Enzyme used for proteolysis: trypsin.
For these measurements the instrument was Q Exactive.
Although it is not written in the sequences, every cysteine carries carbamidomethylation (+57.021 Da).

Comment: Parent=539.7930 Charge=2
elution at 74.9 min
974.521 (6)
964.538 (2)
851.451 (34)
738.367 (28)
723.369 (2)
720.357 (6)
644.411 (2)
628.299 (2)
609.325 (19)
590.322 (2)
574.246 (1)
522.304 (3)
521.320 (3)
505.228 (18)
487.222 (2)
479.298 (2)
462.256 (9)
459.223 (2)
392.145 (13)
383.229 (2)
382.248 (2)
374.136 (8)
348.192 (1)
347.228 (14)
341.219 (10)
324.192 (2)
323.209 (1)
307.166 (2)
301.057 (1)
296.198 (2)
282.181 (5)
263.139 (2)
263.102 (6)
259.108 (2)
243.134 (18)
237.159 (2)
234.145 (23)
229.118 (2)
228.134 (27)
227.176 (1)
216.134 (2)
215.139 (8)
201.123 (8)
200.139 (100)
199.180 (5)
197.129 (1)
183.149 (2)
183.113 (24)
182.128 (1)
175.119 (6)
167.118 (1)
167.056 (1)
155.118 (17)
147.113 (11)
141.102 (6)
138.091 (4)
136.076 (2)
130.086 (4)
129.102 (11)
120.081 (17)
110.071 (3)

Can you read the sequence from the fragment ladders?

For the precursor at m/z 539.7930 in charge state 2+, the neutral mass is 1077.571 Da.

We read the y series from the C-terminus, starting from water plus a proton (19.018):
y1 147.113: +128.095 = K
y2 234.145: +87.032 = S
y3 347.228: +113.083 = L/I
y4 462.256: +115.028 = D
y5 609.325: +147.069 = F
y6 738.367: +129.042 = E
y7 851.451: +113.084 = L/I
y8 964.538: +113.087 = L/I
Spacing between the final y ion and MH+: 114.04 = N

b ladder from the N-terminus, baseline proton = 1.007:
b2 228.134: +227.127 = a gap that fits A + R, or L/I + N, or Q + V (order open)
b3 341.219: +113.085 = L/I

Peptide match NLLEFDISK; calc. mass 1077.571 Da. Telling L from I takes more than these masses.

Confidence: 0.99
Annotated peaks: 147.113 is y1; 234.145 is y2; 347.228 is y3; 462.256 is y4; 609.325 is y5; 738.367 is y6; 851.451 is y7; 964.538 is y8; 228.134 is b2; 341.219 is b3; 129.102 is y1-H2O; 130.086 is y1-NH3; 216.134 is y2-H2O; 720.357 is y6-H2O; 323.209 is b3-H2O; 324.192 is b3-NH3; 200.139 is a2; 183.113 is int(IS-H2O); 199.180 is int(LL-CO); 201.123 is int(IS); 215.139 is int(LE-CO); 227.176 is int(LL); 229.118 is int(DI); 243.134 is int(LE); 263.102 is int(FD); 374.136 is int(EFD-H2O); 392.145 is int(EFD); 505.228 is int(LEFD); 120.081 is F immonium